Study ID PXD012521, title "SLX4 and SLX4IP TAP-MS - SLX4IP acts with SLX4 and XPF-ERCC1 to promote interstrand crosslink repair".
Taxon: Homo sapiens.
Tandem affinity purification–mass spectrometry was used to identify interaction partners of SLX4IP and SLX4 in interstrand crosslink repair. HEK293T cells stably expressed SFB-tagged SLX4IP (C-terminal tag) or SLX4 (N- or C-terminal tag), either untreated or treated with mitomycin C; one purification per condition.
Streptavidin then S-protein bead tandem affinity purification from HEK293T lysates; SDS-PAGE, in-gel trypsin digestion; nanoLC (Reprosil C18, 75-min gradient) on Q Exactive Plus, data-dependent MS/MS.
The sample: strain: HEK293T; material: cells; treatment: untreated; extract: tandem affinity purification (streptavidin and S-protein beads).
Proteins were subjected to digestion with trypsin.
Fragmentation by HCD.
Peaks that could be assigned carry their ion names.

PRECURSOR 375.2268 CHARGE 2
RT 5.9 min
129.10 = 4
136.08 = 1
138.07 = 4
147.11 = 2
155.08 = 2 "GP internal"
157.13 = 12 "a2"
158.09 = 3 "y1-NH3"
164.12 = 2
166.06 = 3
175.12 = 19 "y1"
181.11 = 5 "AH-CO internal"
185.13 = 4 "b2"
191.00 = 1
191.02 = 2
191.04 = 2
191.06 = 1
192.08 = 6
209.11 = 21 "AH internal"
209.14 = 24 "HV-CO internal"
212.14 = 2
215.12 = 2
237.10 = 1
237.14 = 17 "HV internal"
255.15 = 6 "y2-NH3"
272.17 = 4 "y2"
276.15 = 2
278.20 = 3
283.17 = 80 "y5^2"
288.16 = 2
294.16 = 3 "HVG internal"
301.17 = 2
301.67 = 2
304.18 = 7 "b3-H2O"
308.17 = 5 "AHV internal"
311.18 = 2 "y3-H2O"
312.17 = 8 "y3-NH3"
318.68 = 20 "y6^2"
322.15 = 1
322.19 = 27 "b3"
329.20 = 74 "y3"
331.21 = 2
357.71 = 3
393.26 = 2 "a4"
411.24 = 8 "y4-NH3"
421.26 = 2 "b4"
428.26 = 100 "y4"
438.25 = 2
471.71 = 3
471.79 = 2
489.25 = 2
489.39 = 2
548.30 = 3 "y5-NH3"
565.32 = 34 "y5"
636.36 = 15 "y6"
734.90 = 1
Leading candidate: LAHVGPR (confidence 99%)
Modified residues: none
Elemental formula: C33H56N12O8
Share of listed intensity explained: 89%
Bond coverage: 6 of 6
Observed mass: 748.439 Da
Residues the ladder does not order: none